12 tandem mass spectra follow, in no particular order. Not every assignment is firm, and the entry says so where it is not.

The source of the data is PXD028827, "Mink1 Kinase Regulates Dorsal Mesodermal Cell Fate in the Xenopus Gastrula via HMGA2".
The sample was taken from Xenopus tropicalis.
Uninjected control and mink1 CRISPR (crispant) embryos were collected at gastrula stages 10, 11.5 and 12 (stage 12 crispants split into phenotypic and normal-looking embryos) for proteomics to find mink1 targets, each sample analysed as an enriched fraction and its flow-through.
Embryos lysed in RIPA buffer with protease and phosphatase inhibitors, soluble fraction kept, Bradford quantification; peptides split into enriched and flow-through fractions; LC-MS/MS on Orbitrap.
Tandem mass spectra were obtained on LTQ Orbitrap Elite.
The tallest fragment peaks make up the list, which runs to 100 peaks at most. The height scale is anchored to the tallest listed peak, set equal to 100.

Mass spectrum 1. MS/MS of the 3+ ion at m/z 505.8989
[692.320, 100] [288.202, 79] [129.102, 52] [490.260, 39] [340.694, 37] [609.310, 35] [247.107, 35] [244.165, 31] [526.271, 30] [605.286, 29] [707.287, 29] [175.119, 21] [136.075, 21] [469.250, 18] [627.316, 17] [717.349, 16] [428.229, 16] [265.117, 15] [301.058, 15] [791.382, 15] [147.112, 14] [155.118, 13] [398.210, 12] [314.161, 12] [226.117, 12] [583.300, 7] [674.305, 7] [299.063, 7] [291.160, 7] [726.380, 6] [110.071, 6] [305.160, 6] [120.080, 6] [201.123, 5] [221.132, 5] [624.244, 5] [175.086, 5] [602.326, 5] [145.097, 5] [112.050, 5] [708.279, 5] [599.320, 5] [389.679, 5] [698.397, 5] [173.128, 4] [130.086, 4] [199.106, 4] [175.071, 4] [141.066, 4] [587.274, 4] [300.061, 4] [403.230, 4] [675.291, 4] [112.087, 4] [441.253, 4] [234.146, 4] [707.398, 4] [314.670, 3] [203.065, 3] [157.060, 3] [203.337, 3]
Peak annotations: 112.087: R-NH3 immonium | 173.128: int. TV-CO | 175.071: int. SD-CO | 175.119: y1 | 201.123: int. TV | 203.065: int. SD | 288.202: y2 | 314.161: b7-H3PO4^2+ | 398.210: b4-H3PO4 | 403.230: y3 | 469.250: b5-H3PO4 | 490.260: y4 | 526.271: b6-H3PO4 | 587.274: y5-H2O | 605.286: y5 | 624.244: b6 | 627.316: b7-H3PO4 | 674.305: y6-H2O | 675.291: y6-NH3 | 692.320: y6 | 707.287: b7-H2O | 708.279: b7-H2O 13C | 726.380: b8-H3PO4 | 791.382: y7
Matches:
* RTAS[Phospho]AGTVSDSDLR [0.65]
* RT[Phospho]ASAGTVSDSDLR [0.30]
The site of the modification is ambiguous.
Measured neutral mass: 1514.675 Da

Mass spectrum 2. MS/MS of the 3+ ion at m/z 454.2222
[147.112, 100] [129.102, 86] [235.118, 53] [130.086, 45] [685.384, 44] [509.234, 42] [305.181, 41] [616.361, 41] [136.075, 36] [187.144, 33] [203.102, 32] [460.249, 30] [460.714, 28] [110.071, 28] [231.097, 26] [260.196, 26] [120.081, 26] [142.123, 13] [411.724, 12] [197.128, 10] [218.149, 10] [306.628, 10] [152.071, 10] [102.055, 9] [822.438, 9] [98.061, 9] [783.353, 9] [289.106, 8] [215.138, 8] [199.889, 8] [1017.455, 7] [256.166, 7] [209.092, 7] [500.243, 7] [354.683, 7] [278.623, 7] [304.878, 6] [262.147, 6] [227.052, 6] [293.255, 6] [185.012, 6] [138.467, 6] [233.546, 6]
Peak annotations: 102.055: E immonium | 110.071: H immonium | 129.102: y1-H2O | 130.086: y1-NH3 | 147.112: y1 | 187.144: a2 | 197.128: b2-H2O | 203.102: int. TE-CO | 215.138: b2 | 218.149: y2 | 231.097: int. TE | 235.118: int. PH | 305.181: y3 | 411.724: y8-H3PO4^2+ | 460.249: y9-H3PO4^2+ | 460.714: y8^2+ | 509.234: y9^2+ | 616.361: y6 | 685.384: y7-H3PO4 | 783.353: y7 | 822.438: y8-H3PO4
Matches:
* ITEPHS[Phospho]PTLSAK [0.98]
Theoretical neutral mass: 1359.6435 Da; Precursor error: +0.9 ppm; Matched intensity: 75%; Backbone bonds with an ion: 8 of 11; Measured neutral mass: 1359.645 Da

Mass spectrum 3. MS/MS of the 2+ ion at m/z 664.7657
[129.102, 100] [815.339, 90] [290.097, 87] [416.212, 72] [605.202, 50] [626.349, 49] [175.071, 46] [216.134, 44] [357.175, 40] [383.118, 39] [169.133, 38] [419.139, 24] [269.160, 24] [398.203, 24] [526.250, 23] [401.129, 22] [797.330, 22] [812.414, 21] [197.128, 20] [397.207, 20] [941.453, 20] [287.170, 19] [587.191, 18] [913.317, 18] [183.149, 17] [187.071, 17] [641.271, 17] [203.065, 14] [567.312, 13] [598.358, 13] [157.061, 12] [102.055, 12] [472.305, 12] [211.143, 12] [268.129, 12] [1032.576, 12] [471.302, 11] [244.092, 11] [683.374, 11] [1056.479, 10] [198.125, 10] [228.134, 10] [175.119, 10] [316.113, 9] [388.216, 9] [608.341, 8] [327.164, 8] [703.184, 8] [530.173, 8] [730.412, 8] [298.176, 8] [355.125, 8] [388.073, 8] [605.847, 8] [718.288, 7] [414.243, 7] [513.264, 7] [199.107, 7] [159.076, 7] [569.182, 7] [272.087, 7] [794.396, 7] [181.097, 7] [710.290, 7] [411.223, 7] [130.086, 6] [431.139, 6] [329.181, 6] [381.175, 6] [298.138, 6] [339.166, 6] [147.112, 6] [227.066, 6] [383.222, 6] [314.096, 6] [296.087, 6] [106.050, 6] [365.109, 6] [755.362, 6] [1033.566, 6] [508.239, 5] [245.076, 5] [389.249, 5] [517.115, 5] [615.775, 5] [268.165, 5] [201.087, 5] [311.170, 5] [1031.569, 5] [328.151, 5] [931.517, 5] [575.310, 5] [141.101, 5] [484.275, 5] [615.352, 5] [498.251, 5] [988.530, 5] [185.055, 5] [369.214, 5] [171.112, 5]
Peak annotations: 102.055: E immonium | 106.050: y1 | 159.076: int. GE-CO | 171.112: int. IG | 175.071: y2-H3PO4 | 183.149: int. PI-CO | 187.071: int. GE | 198.125: b2-H2O | 199.107: b2-NH3 | 201.087: int. AE | 211.143: int. PI | 216.134: b2 | 227.066: int. ED-H2O | 245.076: int. ED | 268.165: int. PIG | 269.160: b3-H2O | 287.170: b3 | 290.097: y3-H3PO4 | 298.138: int. AEP | 311.170: int. KAE-H2O | 316.113: int. GEE | 329.181: int. KAE | 388.073: y3 | 388.216: a4 | 397.207: int. EPIG | 398.203: b4-H2O | 411.223: int. AEPI | 416.212: b4 | 419.139: y4-H3PO4 | 431.139: int. GEED | 513.264: b5 | 517.115: y4 | 526.250: int. PIGEE | 598.358: a6 | 605.202: y6-H3PO4 | 608.341: b6-H2O | 615.775: precursor-H3PO4^2+ | 626.349: b6 | 641.271: int. PIGEED | 683.374: b7 | 703.184: y6 | 718.288: y7-H3PO4 | 794.396: b8-H2O | 812.414: b8 | 815.339: y8-H3PO4 | 913.317: y8 | 941.453: b9 | 1056.479: b10
Matches:
* SKAEPIGEEDS[Phospho]S [0.55]
* SKAEPIGEEDSS[Phospho] [0.40]
The site of the modification is ambiguous.
Measured neutral mass: 1327.517 Da

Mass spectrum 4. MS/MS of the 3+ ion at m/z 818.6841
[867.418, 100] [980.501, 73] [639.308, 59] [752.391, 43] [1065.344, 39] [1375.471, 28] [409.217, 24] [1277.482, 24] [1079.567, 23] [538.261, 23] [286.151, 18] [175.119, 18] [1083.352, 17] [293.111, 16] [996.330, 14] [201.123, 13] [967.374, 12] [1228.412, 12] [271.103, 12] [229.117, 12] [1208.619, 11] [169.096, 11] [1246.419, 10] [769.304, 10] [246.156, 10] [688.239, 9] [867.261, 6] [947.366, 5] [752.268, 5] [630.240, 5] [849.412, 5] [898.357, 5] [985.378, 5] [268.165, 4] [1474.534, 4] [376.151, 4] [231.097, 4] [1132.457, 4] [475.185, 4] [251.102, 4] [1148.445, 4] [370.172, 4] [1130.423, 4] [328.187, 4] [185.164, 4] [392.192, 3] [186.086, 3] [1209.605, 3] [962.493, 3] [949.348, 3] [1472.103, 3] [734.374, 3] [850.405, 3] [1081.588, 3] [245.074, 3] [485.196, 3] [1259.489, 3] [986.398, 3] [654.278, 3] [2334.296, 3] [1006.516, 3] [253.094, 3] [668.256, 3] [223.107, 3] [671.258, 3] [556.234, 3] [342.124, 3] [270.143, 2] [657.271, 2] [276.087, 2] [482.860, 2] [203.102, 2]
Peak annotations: 175.119: y1 | 201.123: int. EV-CO | 203.102: int. TE-CO | 223.107: int. SY-CO | 229.117: int. EV | 231.097: int. TE | 245.074: int. DE | 246.156: y2 | 251.102: int. SY | 286.151: b2 | 293.111: int. YE | 328.187: int. VLD | 392.192: y3-NH3 | 409.217: y3 | 538.261: y4 | 639.308: y5 | 654.278: b6-H3PO4 | 688.239: b11^2+ | 734.374: y6-H2O | 752.268: b6 | 752.391: y6 | 769.304: b7-H3PO4 | 849.412: y7-H2O | 850.405: y7-H2O 13C | 867.418: y7 | 898.357: b8-H3PO4 | 962.493: y8-H2O | 980.501: y8 | 985.378: b9-H3PO4 | 996.330: b8 | 1065.344: b9-H2O | 1079.567: y9 | 1083.352: b9 | 1148.445: b10-H3PO4 | 1208.619: y10 | 1209.605: y10 13C | 1228.412: b10-H2O | 1246.419: b10 | 1277.482: b11-H3PO4 | 1375.471: b11 | 1474.534: b12
Matches:
* REPS[Phospho]SDDESYEVLDLTEYAR [0.60]
* REPSS[Phospho]DDESYEVLDLTEYAR [0.40]
The site of the modification is ambiguous.
Measured neutral mass: 2453.030 Da

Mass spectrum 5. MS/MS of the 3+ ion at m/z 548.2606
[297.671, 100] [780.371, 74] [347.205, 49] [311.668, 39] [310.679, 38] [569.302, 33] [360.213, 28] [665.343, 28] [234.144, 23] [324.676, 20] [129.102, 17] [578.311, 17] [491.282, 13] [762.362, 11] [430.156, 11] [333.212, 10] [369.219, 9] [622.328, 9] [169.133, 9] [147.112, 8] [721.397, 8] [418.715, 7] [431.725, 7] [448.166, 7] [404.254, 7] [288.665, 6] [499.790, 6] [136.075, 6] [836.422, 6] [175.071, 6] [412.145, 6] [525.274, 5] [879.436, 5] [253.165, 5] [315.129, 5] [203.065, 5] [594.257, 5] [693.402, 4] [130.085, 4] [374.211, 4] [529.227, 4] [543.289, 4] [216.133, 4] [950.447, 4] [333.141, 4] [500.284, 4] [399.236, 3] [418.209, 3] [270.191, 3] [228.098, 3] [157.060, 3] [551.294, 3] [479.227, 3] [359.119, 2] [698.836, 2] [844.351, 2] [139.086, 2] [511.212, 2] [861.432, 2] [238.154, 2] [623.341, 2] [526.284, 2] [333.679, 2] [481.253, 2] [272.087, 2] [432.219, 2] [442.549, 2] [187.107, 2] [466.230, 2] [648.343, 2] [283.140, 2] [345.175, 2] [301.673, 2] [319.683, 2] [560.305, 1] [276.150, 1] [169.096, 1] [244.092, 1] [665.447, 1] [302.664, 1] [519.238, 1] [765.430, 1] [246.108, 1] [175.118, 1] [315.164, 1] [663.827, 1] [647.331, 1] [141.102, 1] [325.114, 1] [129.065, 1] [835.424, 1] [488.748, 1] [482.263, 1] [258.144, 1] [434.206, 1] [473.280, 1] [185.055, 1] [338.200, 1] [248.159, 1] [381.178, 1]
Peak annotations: 129.102: y1-H2O | 130.085: y1-NH3 | 147.112: y1 | 216.133: y2-H2O | 228.098: int. SSA-H2O | 234.144: y2 | 246.108: int. SSA | 253.165: b2-NH3 | 258.144: int. SAV | 270.191: b2 | 333.141: int. SSSA | 333.212: y3 | 333.679: b6-H3PO4^2+ | 345.175: int. SSAV | 399.236: b3 | 404.254: y4 | 482.263: b4-H2O | 488.748: y10^2+ | 491.282: y5 | 500.284: b4 | 560.305: y6-H2O | 569.302: b5-H3PO4 | 578.311: y6 | 647.331: y7-H2O | 665.343: y7 | 762.362: y8-H2O | 765.430: b7-H3PO4 | 780.371: y8 | 861.432: y9-H2O | 879.436: y9
Matches:
* LRETS[Phospho]PVDSSSAVSK [0.95]
Theoretical neutral mass: 1641.7611 Da; Precursor error: -0.7 ppm; Matched intensity: 38%; Backbone bonds with an ion: 13 of 14; Measured neutral mass: 1641.760 Da

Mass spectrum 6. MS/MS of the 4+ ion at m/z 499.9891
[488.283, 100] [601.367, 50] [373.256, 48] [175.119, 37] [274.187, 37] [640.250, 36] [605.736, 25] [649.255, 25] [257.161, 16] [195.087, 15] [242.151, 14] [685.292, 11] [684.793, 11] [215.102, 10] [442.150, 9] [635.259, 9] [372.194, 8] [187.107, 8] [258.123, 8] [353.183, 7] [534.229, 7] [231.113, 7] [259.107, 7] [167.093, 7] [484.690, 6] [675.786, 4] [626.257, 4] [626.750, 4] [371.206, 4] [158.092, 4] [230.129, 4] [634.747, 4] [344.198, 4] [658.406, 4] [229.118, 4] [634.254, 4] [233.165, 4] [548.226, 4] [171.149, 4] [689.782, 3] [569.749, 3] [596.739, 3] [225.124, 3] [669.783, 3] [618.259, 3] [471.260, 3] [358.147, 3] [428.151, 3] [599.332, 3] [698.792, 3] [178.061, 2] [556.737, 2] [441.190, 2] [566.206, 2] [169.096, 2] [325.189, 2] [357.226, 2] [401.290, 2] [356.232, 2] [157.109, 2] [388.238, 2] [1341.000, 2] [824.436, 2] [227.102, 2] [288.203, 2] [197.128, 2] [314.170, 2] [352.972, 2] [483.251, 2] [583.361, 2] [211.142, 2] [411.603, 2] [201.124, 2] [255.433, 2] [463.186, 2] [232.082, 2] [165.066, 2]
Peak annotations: none
Matches: unidentified
Measured neutral mass: 1995.927 Da

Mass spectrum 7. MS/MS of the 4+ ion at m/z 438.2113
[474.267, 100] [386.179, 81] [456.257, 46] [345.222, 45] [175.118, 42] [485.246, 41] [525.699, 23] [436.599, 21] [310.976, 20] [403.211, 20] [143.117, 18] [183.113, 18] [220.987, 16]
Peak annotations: none
Matches: not identified
Measured neutral mass: 1748.816 Da

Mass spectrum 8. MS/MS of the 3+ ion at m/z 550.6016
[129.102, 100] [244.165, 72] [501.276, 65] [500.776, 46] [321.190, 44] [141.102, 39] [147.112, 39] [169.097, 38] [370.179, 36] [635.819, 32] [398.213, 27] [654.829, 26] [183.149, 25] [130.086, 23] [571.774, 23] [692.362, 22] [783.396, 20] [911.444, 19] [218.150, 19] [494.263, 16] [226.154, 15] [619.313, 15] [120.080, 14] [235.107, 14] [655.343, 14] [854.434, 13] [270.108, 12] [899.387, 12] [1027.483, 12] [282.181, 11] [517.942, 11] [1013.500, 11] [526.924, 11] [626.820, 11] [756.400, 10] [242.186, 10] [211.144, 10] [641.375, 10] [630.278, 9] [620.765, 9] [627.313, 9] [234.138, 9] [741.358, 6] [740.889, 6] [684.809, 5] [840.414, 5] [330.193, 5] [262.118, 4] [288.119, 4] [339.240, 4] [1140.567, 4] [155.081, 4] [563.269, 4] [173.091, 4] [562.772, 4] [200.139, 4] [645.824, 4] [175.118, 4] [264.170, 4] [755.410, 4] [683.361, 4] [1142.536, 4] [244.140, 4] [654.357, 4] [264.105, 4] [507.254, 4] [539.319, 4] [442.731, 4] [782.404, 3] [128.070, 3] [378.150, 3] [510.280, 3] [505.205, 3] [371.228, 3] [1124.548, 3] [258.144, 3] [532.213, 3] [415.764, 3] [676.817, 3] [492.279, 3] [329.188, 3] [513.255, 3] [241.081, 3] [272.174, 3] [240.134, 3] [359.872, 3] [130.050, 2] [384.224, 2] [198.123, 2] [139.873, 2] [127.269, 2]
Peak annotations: 129.102: y1-H2O | 130.086: y1-NH3 | 141.102: a2 | 147.112: y1 | 169.097: b2 | 183.149: int. PL-CO | 211.144: int. PL | 226.154: y2-H2O | 240.134: int. KE-H2O | 242.186: int. LK | 244.165: y2 | 258.144: int. KE | 264.170: b3-H2O | 282.181: b3 | 321.190: y6-H3PO4^2+ | 329.188: int. TRA | 339.240: int. PLK | 370.179: y6^2+ | 371.228: int. LKE | 384.224: y4-H3PO4 | 442.731: y8-H3PO4^2+ | 507.254: y9-H3PO4^2+ | 517.942: precursor-H3PO4^3+ | 526.924: y13^3+ | 539.319: b5 | 571.774: y10-H3PO4^2+ | 620.765: y10^2+ | 635.819: y11-H3PO4^2+ | 641.375: y6-H3PO4 | 654.829: b12-H3PO4^2+ | 684.809: y11^2+ | 692.362: y12-H3PO4^2+ | 740.889: y13-H3PO4^2+ | 741.358: y12^2+ | 756.400: y7-H3PO4 | 911.444: b8 | 1013.500: y9-H3PO4 | 1142.536: y10-H3PO4
Matches:
* APLKEEQDTRAS[Phospho]PK [0.85]
* APLKEEQDT[Phospho]RASPK [0.10]
The site of the modification is ambiguous.
Theoretical neutral mass: 1648.7822 Da; Precursor error: +0.5 ppm; Matched intensity: 60%; Backbone bonds with an ion: 8 of 13; Measured neutral mass: 1648.783 Da

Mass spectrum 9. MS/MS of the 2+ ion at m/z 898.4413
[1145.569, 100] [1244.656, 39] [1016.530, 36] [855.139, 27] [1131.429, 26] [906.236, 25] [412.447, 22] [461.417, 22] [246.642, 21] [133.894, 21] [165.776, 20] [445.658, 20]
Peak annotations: none
Matches: not identified
Measured neutral mass: 1794.868 Da

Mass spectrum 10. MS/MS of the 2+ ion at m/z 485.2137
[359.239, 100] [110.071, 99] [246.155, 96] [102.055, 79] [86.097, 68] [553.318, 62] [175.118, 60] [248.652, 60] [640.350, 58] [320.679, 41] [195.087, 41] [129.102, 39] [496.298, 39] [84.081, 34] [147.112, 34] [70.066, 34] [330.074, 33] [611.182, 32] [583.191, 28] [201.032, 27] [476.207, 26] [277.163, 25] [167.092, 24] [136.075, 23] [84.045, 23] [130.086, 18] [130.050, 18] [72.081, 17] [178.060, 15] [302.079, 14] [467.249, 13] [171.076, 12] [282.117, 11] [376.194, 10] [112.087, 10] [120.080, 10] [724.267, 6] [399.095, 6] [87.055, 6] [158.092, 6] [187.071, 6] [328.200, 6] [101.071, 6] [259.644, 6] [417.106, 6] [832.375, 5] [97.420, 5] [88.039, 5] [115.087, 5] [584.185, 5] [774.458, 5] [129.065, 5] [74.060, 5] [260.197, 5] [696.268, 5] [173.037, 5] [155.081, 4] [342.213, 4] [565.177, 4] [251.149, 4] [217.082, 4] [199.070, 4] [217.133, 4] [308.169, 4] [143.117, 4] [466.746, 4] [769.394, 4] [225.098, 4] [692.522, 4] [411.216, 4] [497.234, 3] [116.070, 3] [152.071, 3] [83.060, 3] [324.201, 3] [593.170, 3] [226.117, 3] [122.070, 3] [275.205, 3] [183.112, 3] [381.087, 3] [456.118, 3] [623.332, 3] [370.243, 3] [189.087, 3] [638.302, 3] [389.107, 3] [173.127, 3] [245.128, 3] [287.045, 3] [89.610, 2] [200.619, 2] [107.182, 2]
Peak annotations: 74.060: T immonium | 86.097: L/I immonium | 110.071: H immonium | 112.087: R-NH3 immonium | 136.075: Y immonium | 158.092: y1-NH3 | 175.118: y1 | 246.155: y2 | 342.213: y3-NH3 | 359.239: y3 | 476.207: precursor-H2O^2+ | 583.191: a4 | 584.185: a4 13C | 593.170: b4-H2O | 611.182: b4 | 696.268: a5 | 724.267: b5
Matches:
* HY[Phospho]Q[Deamidated]TLAR [0.99]
Theoretical neutral mass: 968.4117 Da; Precursor error: +1.2 ppm; Matched intensity: 37%; Backbone bonds with an ion: 3 of 6; Measured neutral mass: 968.413 Da

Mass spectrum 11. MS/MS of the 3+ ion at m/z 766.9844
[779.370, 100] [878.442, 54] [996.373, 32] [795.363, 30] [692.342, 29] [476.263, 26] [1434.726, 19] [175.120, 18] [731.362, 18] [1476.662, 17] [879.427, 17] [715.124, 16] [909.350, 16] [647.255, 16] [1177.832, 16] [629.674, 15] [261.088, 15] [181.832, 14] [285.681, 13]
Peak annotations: none
Matches: none found
Measured neutral mass: 2297.931 Da

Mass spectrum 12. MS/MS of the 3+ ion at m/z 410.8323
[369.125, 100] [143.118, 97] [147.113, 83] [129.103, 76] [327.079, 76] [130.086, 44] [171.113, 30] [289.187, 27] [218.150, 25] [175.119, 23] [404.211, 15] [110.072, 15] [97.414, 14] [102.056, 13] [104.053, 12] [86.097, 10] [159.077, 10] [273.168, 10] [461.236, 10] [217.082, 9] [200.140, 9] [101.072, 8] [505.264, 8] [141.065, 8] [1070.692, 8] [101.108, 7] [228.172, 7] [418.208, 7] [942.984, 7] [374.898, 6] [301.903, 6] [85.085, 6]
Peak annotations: none
Matches: no confident match
Measured neutral mass: 1229.475 Da